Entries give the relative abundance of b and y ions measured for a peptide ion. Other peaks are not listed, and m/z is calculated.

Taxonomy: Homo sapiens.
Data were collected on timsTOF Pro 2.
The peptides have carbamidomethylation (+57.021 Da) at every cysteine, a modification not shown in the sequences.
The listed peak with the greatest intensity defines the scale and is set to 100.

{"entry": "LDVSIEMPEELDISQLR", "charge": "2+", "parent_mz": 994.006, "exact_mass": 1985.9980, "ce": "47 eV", "peaks": [[288.203,32,"y2"],[328.187,44,"b3"],[415.219,48,"b4"],[416.262,26,"y3"],[503.294,39,"y4"],[528.303,62,"b5"],[616.378,33,"y5"],[657.345,100,"b6"],[731.405,22,"y6"],[788.386,80,"b7"],[844.489,49,"y7"],[885.439,20,"b8"],[973.531,34,"y8"],[1102.574,36,"y9"],[1143.524,6,"b10"],[1199.627,48,"y10"],[1330.667,30,"y11"],[1459.710,31,"y12"],[1572.794,4,"y13"],[1659.826,22,"y14"]]}

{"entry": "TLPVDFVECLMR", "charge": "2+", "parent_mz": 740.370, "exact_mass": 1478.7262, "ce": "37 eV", "peaks": [[312.192,70,"b3"],[411.260,37,"b4"],[579.274,75,"y4"],[708.317,100,"y5"],[807.385,22,"y6"],[954.454,45,"y7"],[1061.497,28,"b9"],[1069.480,45,"y8"],[1168.549,35,"y9"],[1265.602,59,"y10"]]}

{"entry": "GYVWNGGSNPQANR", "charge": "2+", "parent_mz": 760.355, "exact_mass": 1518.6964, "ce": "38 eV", "peaks": [[360.199,52,"y3"],[506.240,56,"b4"],[585.310,64,"y5"],[620.283,61,"b5"],[699.353,44,"y6"],[734.326,56,"b7"],[786.385,70,"y7"],[843.407,38,"y8"],[900.428,100,"y9"],[935.401,12,"b9"],[1014.471,59,"y10"],[1200.550,45,"y11"]]}

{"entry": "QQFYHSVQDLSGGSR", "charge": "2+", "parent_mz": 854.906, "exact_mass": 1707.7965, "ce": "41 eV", "peaks": [[257.124,74,"b2"],[376.194,99,"y4"],[463.226,33,"y5"],[567.256,100,"b4"],[576.310,76,"y6"],[691.337,72,"y7"],[704.315,7,"b5"],[791.347,85,"b6"],[819.396,74,"y8"],[918.464,36,"y9"],[1005.496,44,"y10"],[1018.474,37,"b8"],[1142.555,44,"y11"]]}

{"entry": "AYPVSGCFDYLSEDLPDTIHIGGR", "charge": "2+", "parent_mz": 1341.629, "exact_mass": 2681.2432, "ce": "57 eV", "peaks": [[289.162,46,"y3"],[539.305,58,"y5"],[652.389,100,"y6"],[735.313,91,"b7"],[753.437,27,"y7"],[965.516,79,"y9"],[997.408,82,"b9"],[1078.600,86,"y10"],[1273.556,42,"b11"],[1409.702,72,"y13"]]}

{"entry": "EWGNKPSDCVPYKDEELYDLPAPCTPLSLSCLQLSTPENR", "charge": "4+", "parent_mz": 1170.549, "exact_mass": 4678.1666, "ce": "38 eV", "peaks": [[418.204,87,"y3"],[515.257,59,"y4"],[616.305,82,"y5"],[703.337,37,"y6"],[816.421,31,"y7"],[857.943,100,"y15^2"],[908.467,99,"y16^2"],[944.480,43,"y8"],[1037.009,59,"y18^2"],[1057.564,62,"y9"],[1217.594,37,"y10"],[1270.552,93,"b11"],[1304.089,91,"b22^2"],[1304.626,13,"y11"]]}